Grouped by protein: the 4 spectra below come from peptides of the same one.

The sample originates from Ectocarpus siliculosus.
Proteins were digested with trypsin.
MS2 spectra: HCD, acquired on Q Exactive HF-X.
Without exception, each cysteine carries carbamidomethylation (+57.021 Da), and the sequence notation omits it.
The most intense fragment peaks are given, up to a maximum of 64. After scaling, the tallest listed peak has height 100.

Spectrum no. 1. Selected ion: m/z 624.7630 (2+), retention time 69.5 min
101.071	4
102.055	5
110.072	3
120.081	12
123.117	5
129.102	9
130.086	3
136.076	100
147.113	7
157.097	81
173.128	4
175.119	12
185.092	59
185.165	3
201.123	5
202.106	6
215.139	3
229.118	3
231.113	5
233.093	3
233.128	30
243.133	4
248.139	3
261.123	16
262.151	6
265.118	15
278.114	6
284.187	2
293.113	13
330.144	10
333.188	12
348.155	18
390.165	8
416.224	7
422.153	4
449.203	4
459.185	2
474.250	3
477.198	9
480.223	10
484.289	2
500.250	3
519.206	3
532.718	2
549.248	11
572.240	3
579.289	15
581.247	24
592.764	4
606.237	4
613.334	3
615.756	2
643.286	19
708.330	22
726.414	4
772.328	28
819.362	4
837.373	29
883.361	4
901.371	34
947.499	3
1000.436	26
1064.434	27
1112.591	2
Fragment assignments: {"y(1) +R": 175.119, "y(2) +S": 262.151, "y(3) +A": 333.188, "y(4) +M(ox)": 480.223, "y(5) +Y": 643.286, "y(6) +E": 772.328, "y(7) +E": 901.371, "y(8) +Y": 1064.434, "y(8)++": 532.718, "y(9)++ +P": 581.247, "b(2) +SP": 185.092, "b(3) +Y": 348.155, "b(4) +E": 477.198, "b(5) +E": 606.237, "y(4)-CH4SO": 416.224, "y(5)-CH4SO": 579.289, "y(6)-CH4SO": 708.330, "y(7)-CH4SO": 837.373, "y(7)-H2O": 883.361, "y(8)-CH4SO": 1000.436, "y(9)-CH4SO++": 549.248, "y(9)-H2O++": 572.240, "b(3)-H2O": 330.144, "b(4)-H2O": 459.185, "a(2)": 157.097, "a(4)": 449.203, "parent-CH4SO++": 592.764, "parent-H2O++": 615.756, "PY-CO internal": 233.128, "PY internal": 261.123, "YE-CO internal": 265.118, "YE internal": 293.113, "PYE internal": 390.165, "YEE internal": 422.153, "PYEE internal": 519.206, "imm E": 102.055, "imm Y": 136.076}
Best match: SPYEEYM(ox)ASR (99%)

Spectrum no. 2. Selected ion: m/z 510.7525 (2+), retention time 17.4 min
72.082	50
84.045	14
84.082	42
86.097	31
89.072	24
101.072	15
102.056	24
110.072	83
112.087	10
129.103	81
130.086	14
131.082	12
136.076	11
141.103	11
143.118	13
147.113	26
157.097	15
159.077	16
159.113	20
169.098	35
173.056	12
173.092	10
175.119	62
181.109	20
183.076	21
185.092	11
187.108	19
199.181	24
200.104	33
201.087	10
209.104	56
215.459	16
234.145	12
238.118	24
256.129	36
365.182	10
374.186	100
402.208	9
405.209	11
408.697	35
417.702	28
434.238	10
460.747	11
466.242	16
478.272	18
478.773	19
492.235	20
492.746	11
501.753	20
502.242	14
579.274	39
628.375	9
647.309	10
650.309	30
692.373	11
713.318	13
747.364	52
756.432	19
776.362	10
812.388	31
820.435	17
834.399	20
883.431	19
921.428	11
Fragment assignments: {"y(1) +K": 147.113, "y(2) +S": 234.145, "y(5) +GGG": 405.209, "y(7) +SS": 579.274, "y(8) +A": 650.309, "y(9) +P": 747.364, "y(9)++": 374.186, "y(10) +S": 834.399, "y(10)++": 417.702, "y(11) +S": 921.428, "b(2) +VS": 187.108, "y(1)-H2O": 129.103, "y(1)-NH3": 130.086, "y(9)-H2O++": 365.182, "y(10)-H2O++": 408.697, "b(2)-H2O": 169.098, "b(3)-H2O": 256.129, "a(2)": 159.113, "parent-NH3++": 502.242, "imm V": 72.082, "imm K-NH3": 84.082}
Best match: VSSPASSGGGSK (99%)

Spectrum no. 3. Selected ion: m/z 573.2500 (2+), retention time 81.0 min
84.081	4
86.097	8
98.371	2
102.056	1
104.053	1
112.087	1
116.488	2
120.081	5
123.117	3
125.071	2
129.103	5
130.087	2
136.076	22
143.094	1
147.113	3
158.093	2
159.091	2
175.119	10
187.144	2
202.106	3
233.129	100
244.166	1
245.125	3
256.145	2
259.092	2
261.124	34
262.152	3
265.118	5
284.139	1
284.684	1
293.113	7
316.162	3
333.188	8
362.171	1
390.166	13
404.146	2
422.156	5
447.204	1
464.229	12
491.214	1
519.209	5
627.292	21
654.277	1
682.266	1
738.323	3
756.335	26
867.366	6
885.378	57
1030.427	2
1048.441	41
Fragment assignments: {"y(1) +R": 175.119, "y(2) +S": 262.152, "y(3) +A": 333.188, "y(4) +M": 464.229, "y(5) +Y": 627.292, "y(6) +E": 756.335, "y(7) +E": 885.378, "y(8) +Y": 1048.441, "b(2) +PY": 261.124, "b(3) +E": 390.166, "b(4) +E": 519.209, "b(5) +Y": 682.266, "y(1)-NH3": 158.093, "y(2)-NH3": 245.125, "y(3)-NH3": 316.162, "y(4)-NH3": 447.204, "y(6)-H2O": 738.323, "y(7)-H2O": 867.366, "y(8)-H2O": 1030.427, "a(2)": 233.129, "a(3)": 362.171, "a(4)": 491.214, "a(5)": 654.277, "EE internal": 259.092, "YE-CO internal": 265.118, "YE internal": 293.113, "YEE-H2O internal": 404.146, "YEE internal": 422.156, "imm E": 102.056, "imm M": 104.053, "imm R-NH3": 112.087, "imm Y": 136.076}
Best match: PYEEYMASR (99%)

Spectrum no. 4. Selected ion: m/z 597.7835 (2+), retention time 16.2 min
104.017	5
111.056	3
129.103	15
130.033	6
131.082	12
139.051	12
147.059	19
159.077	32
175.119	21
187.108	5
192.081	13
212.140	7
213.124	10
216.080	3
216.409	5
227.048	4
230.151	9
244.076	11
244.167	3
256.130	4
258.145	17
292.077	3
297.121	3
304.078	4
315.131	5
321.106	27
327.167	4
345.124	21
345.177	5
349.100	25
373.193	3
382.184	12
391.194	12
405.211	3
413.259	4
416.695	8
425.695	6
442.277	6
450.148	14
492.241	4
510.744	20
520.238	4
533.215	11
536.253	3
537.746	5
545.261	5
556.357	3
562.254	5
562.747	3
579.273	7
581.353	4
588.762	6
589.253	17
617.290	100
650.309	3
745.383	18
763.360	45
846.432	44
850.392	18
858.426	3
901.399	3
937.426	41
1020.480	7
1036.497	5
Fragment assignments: {"y(5)": 405.211, "y(6) +S": 492.241, "y(7) +S": 579.273, "y(8) +A": 650.309, "y(9) +P(ox)": 763.360, "y(9)++": 382.184, "y(10) +S": 850.392, "y(10)++": 425.695, "y(11) +S": 937.426, "y(12) +V": 1036.497, "b(2) +SA": 159.077, "b(3) +V": 258.145, "b(4) +S": 345.177, "b(6) +SP(ox)": 545.261, "y(1)-H2O": 129.103, "y(7)-NH3": 562.254, "y(10)-H2O++": 416.695, "b(4)-H2O": 327.167, "a(2)": 131.082, "a(3)": 230.151}
Best match: SAVSSP(ox)ASSGGGSK (90%)

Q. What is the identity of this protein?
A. Uncharacterized protein (Esi_0048_0112, D7G2R1).

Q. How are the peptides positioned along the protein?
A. SPYEEYMASR (54-63), PYEEYMASR (55-63), SAVSSPASSGGGSK (83-96), VSSPASSGGGSK (85-96).

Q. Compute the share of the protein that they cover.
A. 11%, that is 24 of 209 residues.